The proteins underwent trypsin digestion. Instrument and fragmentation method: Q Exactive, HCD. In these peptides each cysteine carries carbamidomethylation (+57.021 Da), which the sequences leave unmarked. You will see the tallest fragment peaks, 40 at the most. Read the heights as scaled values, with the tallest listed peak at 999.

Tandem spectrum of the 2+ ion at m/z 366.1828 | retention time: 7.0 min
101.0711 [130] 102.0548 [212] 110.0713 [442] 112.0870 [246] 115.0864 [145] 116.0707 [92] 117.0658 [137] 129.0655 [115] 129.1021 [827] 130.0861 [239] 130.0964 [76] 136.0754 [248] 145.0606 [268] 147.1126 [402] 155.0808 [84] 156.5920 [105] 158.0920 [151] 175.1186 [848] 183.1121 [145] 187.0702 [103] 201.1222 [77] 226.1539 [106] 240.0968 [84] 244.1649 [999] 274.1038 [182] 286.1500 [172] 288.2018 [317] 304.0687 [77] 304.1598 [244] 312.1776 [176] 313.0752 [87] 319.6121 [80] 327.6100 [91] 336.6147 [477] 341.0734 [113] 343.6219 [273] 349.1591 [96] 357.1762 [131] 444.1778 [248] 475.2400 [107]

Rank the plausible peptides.
#1 SGEVDPK 0.90

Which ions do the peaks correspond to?
102.05 immonium E, 117.07 a2, 129.10 y1-H2O, 130.09 y1-NH3, 145.06 b2, 147.11 y1, 226.15 y2-H2O, 244.16 y2, 274.10 b3, 357.18 prec-H2O++

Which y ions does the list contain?
y1 and y2.

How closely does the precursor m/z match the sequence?
From the calculated m/z, 366.1821, an error of +1.8 ppm follows.

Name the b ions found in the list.
b2 and b3.